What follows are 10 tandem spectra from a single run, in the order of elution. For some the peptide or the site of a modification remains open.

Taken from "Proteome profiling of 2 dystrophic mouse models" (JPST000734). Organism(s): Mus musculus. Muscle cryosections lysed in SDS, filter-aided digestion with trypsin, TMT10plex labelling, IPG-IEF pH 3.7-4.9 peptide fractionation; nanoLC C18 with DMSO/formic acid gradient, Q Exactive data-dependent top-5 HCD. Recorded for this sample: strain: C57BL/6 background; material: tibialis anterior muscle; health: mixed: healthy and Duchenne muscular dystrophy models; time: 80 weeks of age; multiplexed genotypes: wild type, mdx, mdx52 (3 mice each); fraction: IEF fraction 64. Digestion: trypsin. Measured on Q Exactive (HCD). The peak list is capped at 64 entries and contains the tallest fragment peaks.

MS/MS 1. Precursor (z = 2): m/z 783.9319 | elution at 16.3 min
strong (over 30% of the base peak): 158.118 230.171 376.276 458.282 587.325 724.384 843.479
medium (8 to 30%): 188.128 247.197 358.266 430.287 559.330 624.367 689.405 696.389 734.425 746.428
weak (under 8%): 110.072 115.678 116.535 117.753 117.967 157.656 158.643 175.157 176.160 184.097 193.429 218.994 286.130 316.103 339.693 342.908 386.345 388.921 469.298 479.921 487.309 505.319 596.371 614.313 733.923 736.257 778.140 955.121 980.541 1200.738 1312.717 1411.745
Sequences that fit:
#1 [TMT6plex]-K[Succinyl]EHPGPSEK[TMT6plex]	strong, 90%
Monoisotopic mass: 1565.8455 Da; Bond coverage: 7 of 8
Peak labels: 110.07 immonium H | 230.17 cleaved tag | 358.27 y1-H2O | 376.28 y1 | 430.29 a1 | 458.28 b1 | 487.31 y2-H2O | 505.32 y2 | 559.33 a2 | 587.33 b2 | 689.41 y4 | 696.39 a3 | 724.38 b3 | 746.43 y5 | 843.48 y6 | 980.54 y7

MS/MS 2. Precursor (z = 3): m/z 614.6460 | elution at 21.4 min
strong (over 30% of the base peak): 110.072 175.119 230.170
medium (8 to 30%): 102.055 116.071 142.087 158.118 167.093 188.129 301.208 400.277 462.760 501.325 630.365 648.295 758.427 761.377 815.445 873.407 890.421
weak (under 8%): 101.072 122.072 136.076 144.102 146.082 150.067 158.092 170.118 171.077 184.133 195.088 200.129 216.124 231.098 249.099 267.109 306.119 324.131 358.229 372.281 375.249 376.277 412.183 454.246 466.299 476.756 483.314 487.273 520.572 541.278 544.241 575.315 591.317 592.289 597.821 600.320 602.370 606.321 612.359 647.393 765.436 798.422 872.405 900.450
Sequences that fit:
#1 [TMT6plex]-AVTEQGHELSNE[Methyl]ER	weak, 45%
#2 [TMT6plex]-AVTEQGHELSNEE[Methyl]R	weak, 45%
Peak labels for the leading candidate: 101.07 immonium Q | 102.06 immonium E | 110.07 immonium H | 158.09 y1-NH3 | 167.09 internal GH-CO | 175.12 y1 | 195.09 internal GH | 230.17 cleaved tag | 231.10 internal TE | 249.10 internal HE-H2O | 267.11 internal HE | 301.21 b1 | 306.12 internal GHE-H2O | 324.13 internal GHE | 372.28 a2 | 400.28 b2 | 476.76 b7++ | 483.31 b3-H2O | 501.33 b3 | 541.28 b8++ | 544.24 y4-NH3 | 597.82 b9++ | 602.37 a4 | 612.36 b4-H2O | 630.37 b4 | 648.30 y5 | 758.43 b5 | 761.38 y6 | 798.42 b6-NH3 | 815.45 b6 | 872.41 y7-H2O | 890.42 y7

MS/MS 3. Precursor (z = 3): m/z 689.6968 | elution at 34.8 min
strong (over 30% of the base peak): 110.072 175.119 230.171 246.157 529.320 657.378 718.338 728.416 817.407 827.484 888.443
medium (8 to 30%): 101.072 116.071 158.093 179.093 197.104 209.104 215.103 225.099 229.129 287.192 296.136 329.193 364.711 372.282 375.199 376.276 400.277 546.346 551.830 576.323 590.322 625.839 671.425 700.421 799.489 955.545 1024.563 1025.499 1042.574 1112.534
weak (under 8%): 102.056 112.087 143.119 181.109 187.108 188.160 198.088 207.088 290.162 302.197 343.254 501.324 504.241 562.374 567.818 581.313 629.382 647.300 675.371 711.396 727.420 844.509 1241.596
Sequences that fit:
#1 [TMT6plex]-GIEQAVQSHAVAE[Methyl]EEAR	strong, 85%
Monoisotopic mass: 2066.0595 Da; Bond coverage: 16 of 16
Peak labels: 101.07 immonium Q | 102.06 immonium E | 110.07 immonium H | 112.09 immonium R-NH3 | 158.09 y1-NH3 | 175.12 y1 | 181.11 internal HA-CO | 187.11 internal AE[Methyl]-CO | 197.10 internal SH-CO | 207.09 internal SH-H2O | 209.10 internal HA | 215.10 internal AE[Methyl] | 225.10 internal SH | 229.13 y2-NH3 | 230.17 cleaved tag | 246.16 y2 | 287.19 b1 | 296.14 internal SHA | 372.28 a2 | 375.20 y3 | 400.28 b2 | 501.32 a3 | 504.24 y4 | 529.32 b3 | 581.31 b9-H2O++ | 590.32 b9++ | 625.84 b10++ | 629.38 a4 | 647.30 y5 | 657.38 b4 | 675.37 b11++ | 700.42 a5 | 711.40 b5-NH3 | 718.34 y6 | 728.42 b5 | 799.49 a6 | 817.41 y7 | 827.48 b6 | 888.44 y8 | 955.55 b7 | 1024.56 b8-H2O | 1025.50 y9 | 1042.57 b8 | 1112.53 y10

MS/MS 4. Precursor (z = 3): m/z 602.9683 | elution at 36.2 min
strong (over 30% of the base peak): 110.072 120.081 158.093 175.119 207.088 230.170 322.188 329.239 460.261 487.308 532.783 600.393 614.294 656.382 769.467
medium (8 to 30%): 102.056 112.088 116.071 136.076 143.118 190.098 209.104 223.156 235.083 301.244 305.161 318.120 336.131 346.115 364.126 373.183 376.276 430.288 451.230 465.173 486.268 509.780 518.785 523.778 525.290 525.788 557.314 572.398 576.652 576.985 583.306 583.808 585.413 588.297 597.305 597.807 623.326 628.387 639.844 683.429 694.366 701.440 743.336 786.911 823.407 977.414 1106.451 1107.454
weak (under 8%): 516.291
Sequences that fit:
#1 [TMT6plex]-VTGLTED[Dehydrated]HEYEFR	strong, 85%
Monoisotopic mass: 1805.8787 Da; Bond coverage: 11 of 12
Peak labels: 102.06 immonium E | 110.07 immonium H | 112.09 immonium R-NH3 | 120.08 immonium F | 136.08 immonium Y | 158.09 y1-NH3 | 175.12 y1 | 207.09 internal D[Dehydrated]H-CO | 230.17 cleaved tag | 235.08 internal D[Dehydrated]H | 301.24 a1 | 305.16 y2-NH3 | 322.19 y2 | 329.24 b1 | 346.12 internal ED[Dehydrated]H-H2O | 364.13 internal ED[Dehydrated]H | 430.29 b2 | 451.23 y3 | 465.17 internal TED[Dehydrated]H | 487.31 b3 | 523.78 b8-H2O++ | 532.78 b8++ | 572.40 a4 | 588.30 b9-H2O++ | 597.31 b9++ | 597.81 b9++ iso1 | 600.39 b4 | 614.29 y4 | 683.43 b5-H2O | 701.44 b5 | 743.34 y5 | 977.41 y7 | 1106.45 y8 | 1107.45 y8 iso1

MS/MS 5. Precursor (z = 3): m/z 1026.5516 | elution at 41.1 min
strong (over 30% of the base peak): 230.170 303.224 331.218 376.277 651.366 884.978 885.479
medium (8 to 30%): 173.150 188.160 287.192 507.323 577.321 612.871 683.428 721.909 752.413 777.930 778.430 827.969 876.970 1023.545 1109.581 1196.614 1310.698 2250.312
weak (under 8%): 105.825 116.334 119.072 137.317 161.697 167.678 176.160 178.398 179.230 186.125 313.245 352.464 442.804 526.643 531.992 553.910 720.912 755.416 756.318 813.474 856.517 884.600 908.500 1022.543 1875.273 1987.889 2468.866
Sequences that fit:
#1 [TMT6plex]-TPVK[TMT6plex]EPNSENVDISSGGGVTGW[Dioxidation]K[TMT6plex]	strong, 90%
Monoisotopic mass: 3076.6285 Da; Bond coverage: 14 of 22
Peak labels: 230.17 cleaved tag | 303.22 a1 | 331.22 b1 | 376.28 y1 | 442.80 b4++ | 507.32 b5++ | 577.32 y2-NH3 | 612.87 b7++ | 651.37 y3 | 683.43 internal PVK[TMT6plex]E | 720.91 b9++ | 752.41 y4 | 777.93 b10++ | 778.43 b10++ iso1 | 884.60 b4 | 884.98 b12++ | 885.48 b12++ iso1 | 908.50 y6 | 1022.54 y8 | 1109.58 y9 | 1196.61 y10

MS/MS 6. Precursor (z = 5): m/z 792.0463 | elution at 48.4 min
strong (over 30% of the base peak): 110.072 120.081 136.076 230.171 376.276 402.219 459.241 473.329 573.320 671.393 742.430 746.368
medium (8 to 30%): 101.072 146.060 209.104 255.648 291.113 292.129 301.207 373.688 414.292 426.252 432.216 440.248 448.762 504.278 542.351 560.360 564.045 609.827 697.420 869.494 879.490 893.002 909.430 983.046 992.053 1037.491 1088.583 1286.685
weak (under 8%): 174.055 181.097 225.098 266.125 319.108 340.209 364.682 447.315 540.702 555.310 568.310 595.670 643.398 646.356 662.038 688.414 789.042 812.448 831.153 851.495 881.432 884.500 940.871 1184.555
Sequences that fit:
#1 [TMT6plex]-ALQEAHQQTLDDLQAEEDK[TMT6plex]VNTLTK[TMT6plex]AK[TMT6plex] with an M+2 precursor	moderate, 70%
#2 [TMT6plex]-ALQEAHQQTLDDLQAEEDK[TMT6plex]VN[Deamidated]TLTK[TMT6plex]AK[TMT6plex] with an M+1 precursor	very weak, 10%
#3 [TMT6plex]-ALQEAHQQTLDDLQ[Deamidated]AEEDK[TMT6plex]VNTLTK[TMT6plex]AK[TMT6plex] with an M+1 precursor	very weak, 5%
Peak labels for the leading candidate: 101.07 immonium Q | 110.07 immonium H | 230.17 cleaved tag | 301.21 b1 | 376.28 y1 | 414.29 b2 | 440.25 b6++ | 447.32 y2 | 504.28 b7++ | 542.35 b3 | 564.05 y9+++ | 568.31 b8++ | 609.83 b9-H2O++ | 643.40 a4 | 671.39 b4 | 688.41 y12+++ | 742.43 b5 | 851.50 a6 | 879.49 b6

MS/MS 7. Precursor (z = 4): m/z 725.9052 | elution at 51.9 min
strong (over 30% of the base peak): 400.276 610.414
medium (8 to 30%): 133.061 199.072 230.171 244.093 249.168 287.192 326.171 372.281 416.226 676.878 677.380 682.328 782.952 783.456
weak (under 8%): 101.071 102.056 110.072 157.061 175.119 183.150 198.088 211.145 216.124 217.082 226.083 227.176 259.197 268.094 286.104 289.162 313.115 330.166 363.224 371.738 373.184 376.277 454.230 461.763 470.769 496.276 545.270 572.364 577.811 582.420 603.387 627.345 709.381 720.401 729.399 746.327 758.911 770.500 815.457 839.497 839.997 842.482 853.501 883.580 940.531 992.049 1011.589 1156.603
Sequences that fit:
#1 [TMT6plex]-GIPLDQSSELLVVVK[TMT6plex]DHETM[Oxidation]GR with an M+3 precursor	strong, 85%
Monoisotopic mass: 2896.5734 Da; Bond coverage: 8 of 21
Peak labels: 101.07 immonium Q | 102.06 immonium E | 110.07 immonium H | 175.12 y1 | 230.17 cleaved tag | 259.20 a1 | 287.19 b1 | 326.17 internal PLD | 330.17 internal SEL | 372.28 a2 | 400.28 b2 | 416.23 y4-CH4SO | 454.23 internal PLDQ | 545.27 y5-CH4SO | 572.36 internal VK[TMT6plex]D | 582.42 a4 | 610.41 b4 | 682.33 y6-CH4SO | 746.33 y6 | 853.50 b6 | 940.53 b7 | 1156.60 b9

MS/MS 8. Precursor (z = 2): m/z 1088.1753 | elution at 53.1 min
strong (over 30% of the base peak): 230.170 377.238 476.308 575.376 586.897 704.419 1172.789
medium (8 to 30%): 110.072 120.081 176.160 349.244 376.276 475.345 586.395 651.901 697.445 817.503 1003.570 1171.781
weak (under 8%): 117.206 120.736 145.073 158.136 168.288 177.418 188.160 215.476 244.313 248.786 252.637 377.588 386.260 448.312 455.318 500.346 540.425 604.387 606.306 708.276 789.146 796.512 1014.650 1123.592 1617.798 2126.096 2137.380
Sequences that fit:
#1 [TMT6plex]-FVVELADPK[TMT6plex]LEVK[TMT6plex] with an M+1 precursor	very strong, 99%
Monoisotopic mass: 2173.3331 Da; Bond coverage: 9 of 12
Peak labels: 120.08 immonium F | 230.17 cleaved tag | 349.24 a1 | 376.28 y1 | 377.24 b1 | 448.31 a2 | 455.32 internal PK[TMT6plex] | 475.35 y2 | 476.31 b2 | 575.38 b3 | 586.40 y6++ | 586.90 y6++ iso1 | 604.39 y3 | 697.45 internal PK[TMT6plex]LE | 704.42 b4 | 796.51 internal PK[TMT6plex]LEV | 817.50 b5 | 1003.57 b7 | 1171.78 y6 | 1172.79 y6 iso1

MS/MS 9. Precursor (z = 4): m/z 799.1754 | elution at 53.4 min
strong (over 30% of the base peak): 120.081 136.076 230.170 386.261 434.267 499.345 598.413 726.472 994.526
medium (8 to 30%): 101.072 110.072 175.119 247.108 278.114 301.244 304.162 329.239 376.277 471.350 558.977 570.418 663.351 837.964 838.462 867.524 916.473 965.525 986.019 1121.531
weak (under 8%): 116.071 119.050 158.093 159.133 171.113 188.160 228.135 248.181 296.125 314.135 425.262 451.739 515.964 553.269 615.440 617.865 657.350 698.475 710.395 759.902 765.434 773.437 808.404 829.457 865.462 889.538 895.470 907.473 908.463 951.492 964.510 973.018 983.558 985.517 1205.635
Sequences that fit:
#1 [TMT6plex]-VGLVQYNSDPTDEFFLRDFSTK[TMT6plex]R with an M+1 precursor	very strong, 99%
Monoisotopic mass: 3191.6657 Da; Bond coverage: 12 of 22
Peak labels: 101.07 immonium Q | 120.08 immonium F | 136.08 immonium Y | 158.09 y1-NH3 | 171.11 internal GL | 175.12 y1 | 228.14 internal VQ | 230.17 cleaved tag | 278.11 internal YN | 296.13 internal DPT-H2O | 301.24 a1 | 314.14 internal DPT | 329.24 b1 | 386.26 b2 | 425.26 y5-H2O++ | 434.27 y5++ | 471.35 a3 | 499.35 b3 | 515.96 y10+++ | 558.98 y11+++ | 570.42 a4 | 598.41 b4 | 617.87 y8-NH3++ | 663.35 y14+++ | 698.48 a5 | 726.47 b5 | 773.44 y10++ | 829.46 y11-NH3++ | 837.96 y11++ | 838.46 y11++ iso1 | 867.52 y5 | 889.54 b6 | 895.47 y12++ | 965.53 y6-NH3 | 985.52 y14-H2O++ | 986.02 y14-NH3++ | 994.53 y14++ | 1205.64 b9

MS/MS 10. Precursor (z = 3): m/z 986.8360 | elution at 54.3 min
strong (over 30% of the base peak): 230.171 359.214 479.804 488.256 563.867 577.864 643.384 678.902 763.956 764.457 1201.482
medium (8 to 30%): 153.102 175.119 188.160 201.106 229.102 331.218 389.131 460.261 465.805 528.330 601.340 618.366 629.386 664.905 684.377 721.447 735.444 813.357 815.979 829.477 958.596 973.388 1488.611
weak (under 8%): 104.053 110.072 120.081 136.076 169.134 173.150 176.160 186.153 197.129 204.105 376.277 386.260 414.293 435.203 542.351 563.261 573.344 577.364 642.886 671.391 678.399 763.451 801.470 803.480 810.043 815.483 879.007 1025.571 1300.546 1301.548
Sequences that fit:
#1 [TMT6plex]-EEIK[TMT6plex]PVMALGMVPMC[Carbamidomethyl]SYQMER with an M+1 precursor	very strong, 99%
Monoisotopic mass: 2956.4759 Da; Bond coverage: 17 of 20
Peak labels: 104.05 immonium M | 136.08 immonium Y | 169.13 internal PV-CO | 175.12 y1 | 197.13 internal PV | 201.11 internal PM-CO | 229.10 internal PM | 230.17 cleaved tag | 331.22 a1 | 359.21 b1 | 389.13 internal PMC[Carbamidomethyl] | 435.20 y3 | 460.26 a2 | 479.80 b4++ | 488.26 b2 | 528.33 b5++ | 563.26 y4 | 573.34 a3 | 577.86 b6++ | 601.34 b3 | 643.38 b7++ | 678.90 b8++ | 735.44 b9++ | 763.96 b10++ | 764.46 b10++ iso1 | 813.36 y6 | 829.48 b11++ | 879.01 b12++ | 958.60 b4 | 973.39 y7 | 1201.48 y9 | 1300.55 y10 | 1301.55 y10 iso1 | 1488.61 y12